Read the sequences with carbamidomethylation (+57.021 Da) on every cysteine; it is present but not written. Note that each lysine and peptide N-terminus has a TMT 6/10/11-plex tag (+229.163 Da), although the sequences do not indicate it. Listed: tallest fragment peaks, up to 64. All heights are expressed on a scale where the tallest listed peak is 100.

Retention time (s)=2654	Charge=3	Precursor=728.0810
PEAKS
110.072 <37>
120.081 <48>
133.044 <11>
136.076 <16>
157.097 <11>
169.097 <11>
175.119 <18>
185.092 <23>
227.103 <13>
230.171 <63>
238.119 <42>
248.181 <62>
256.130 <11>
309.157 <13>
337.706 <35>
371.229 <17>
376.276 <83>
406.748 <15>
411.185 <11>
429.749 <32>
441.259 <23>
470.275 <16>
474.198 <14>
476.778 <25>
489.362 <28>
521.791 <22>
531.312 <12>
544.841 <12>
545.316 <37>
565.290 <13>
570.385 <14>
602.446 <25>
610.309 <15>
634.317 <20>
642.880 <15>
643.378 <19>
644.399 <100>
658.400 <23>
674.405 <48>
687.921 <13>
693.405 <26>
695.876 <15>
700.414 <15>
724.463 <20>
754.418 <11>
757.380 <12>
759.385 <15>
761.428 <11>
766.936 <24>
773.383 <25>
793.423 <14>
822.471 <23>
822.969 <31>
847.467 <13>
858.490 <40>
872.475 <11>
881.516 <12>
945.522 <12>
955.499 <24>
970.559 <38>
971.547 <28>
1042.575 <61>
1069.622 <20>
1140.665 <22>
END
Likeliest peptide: GPFLPASAVAPSPSPSNK
Posterior probability: 0.99
Could also be: nothing close
Modifications: only the fixed ones
Precursor error: +0.6 ppm
Explained intensity: 44%
Backbone bonds with an ion: 9 of 17
Protein's organism: Rattus norvegicus
Ions assigned:
  120.081 Imm-F
  230.171 tag ion
  238.119 PAS-H2O internal
  256.130 PAS internal
  337.706 y4++
  376.276 y1
  429.749 y6++
  521.791 y8++
  531.312 b3
  644.399 b4
  674.405 y4
  858.490 y6
  881.516 b7-H2O
  945.522 y7
  970.559 b8
  1042.575 y8
  1069.622 b9
  1140.665 b10

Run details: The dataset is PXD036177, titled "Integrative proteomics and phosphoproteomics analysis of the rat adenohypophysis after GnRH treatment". The analysed material came from Rattus norvegicus. Sample conditions: material: adenohypophysis; multiplexed conditions: negative control and GnRH (gonadorelin) treated. Digestion: trypsin. Acquisition details: instrument Q Exactive HF, fragmentation HCD.